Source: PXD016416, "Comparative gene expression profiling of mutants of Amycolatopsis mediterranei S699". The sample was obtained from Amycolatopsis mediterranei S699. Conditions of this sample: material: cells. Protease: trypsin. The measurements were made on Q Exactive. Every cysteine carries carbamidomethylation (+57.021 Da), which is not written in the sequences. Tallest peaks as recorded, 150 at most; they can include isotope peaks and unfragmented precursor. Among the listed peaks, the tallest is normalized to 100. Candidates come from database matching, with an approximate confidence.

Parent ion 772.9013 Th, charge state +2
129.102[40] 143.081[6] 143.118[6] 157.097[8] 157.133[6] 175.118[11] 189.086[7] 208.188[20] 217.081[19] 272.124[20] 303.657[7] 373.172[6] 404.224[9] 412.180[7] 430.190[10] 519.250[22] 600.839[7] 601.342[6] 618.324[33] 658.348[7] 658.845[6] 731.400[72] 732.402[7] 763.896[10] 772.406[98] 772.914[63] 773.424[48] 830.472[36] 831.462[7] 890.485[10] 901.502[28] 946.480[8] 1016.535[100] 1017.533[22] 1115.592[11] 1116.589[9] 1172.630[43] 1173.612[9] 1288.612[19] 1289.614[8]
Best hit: GVDTGVDAVLVDTAGR - 0.99
Modified residues: none
Elemental formula: C64H109N19O25
Precursor error: +2.5 ppm
Explained intensity: 61%
Bond coverage: 12 of 15
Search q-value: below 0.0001
Residues whose order the peaks leave open: G1-V2, T13-G15
Assigned peaks: 129.102 [a2], 157.097 [b2], 175.118 [y1], 189.086 [int(DT-CO)], 217.081 [int(DT)], 272.124 [b3], 373.172 [b4], 404.224 [y4], 412.180 [b5-H2O], 430.190 [b5], 519.250 [y5], 618.324 [y6], 731.400 [y7], 732.402 [y7 13C], 763.896 [prec-H2O++], 830.472 [y8], 901.502 [y9], 1016.535 [y10], 1017.533 [y10 13C], 1115.592 [y11], 1116.589 [y11 13C], 1172.630 [y12]